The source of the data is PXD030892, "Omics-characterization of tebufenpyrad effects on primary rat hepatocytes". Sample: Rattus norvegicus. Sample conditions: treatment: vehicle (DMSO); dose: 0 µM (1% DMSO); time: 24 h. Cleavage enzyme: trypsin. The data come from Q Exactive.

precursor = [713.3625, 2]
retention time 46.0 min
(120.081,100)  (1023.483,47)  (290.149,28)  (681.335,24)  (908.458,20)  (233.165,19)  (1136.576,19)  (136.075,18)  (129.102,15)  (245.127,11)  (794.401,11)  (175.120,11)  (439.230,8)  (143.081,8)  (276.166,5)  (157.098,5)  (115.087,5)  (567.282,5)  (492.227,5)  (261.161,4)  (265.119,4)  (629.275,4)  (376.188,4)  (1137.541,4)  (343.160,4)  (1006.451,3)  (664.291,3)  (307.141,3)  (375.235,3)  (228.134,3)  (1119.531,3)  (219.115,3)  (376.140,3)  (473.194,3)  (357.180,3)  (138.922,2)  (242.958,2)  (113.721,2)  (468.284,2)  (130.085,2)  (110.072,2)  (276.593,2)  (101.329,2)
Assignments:
175.120	y1
276.166	y2
439.230	y3
567.282	y4
681.335	y5
794.401	y6
908.458	y7
1023.483	y8
1136.576	y9
143.081	b2
290.149	b3
1006.451	y8-NH3
1119.531	y9-NH3
115.087	a2
228.134	int(NL)
233.165	int(FI-CO)
261.161	int(FI)
265.119	int(YT)
343.160	int(IDN)
376.188	int(FID)
120.081	imm F
136.075	imm Y
Peptide matches:
  AAFIDNLNQYTR 99%
Molecular formula: C63H96N18O20
Calculated mass: 1424.7048 Da
Precursor mass error: +3.9 ppm
Cleavages seen: 10 of 11
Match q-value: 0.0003
Order not shown by the fragments: none